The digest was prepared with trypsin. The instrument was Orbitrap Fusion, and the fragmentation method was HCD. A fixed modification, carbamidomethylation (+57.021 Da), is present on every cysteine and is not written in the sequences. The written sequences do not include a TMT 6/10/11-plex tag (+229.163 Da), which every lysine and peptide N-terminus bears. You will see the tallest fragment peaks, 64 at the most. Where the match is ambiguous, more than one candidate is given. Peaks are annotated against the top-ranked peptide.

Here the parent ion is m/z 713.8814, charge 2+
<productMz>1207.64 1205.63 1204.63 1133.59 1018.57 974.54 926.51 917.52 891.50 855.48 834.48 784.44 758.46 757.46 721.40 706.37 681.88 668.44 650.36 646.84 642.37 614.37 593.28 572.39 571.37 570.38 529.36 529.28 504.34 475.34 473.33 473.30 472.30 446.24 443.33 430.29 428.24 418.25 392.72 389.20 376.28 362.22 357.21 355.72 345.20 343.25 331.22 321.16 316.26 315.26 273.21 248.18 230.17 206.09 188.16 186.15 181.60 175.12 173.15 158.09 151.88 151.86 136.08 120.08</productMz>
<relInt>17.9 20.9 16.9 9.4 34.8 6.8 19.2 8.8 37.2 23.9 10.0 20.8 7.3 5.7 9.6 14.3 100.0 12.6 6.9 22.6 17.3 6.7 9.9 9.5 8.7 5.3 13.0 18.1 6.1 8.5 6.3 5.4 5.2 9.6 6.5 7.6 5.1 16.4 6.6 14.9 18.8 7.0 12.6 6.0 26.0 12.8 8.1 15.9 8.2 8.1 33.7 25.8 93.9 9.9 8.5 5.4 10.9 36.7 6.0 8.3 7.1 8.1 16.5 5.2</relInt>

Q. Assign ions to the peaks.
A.
175.12 → y1
650.36 → y6
721.40 → y7
834.48 → y8
345.20 → b1
446.24 → b2
593.28 → b3
706.37 → b4
158.09 → y1-NH3
321.16 → y2-NH3
917.52 → y9-CH4SO
1018.57 → y10-CH4SO
529.28 → b3-CH4SO
642.37 → b4-CH4SO
784.44 → b6-CH4SO
855.48 → b7-CH4SO
926.51 → b8-CH4SO
418.25 → a2
681.88 → precursor-CH4SO^2+
136.08 → immonium Y
230.17 → tag ion

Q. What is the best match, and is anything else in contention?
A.
1. DTM[+15.9949]LAAAAVYR (prob. 99%)

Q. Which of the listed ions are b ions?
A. b1, b2, b3 and b4.

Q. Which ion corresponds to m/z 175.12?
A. m/z 175.12, ion y1, the last residue (R), charge 1+.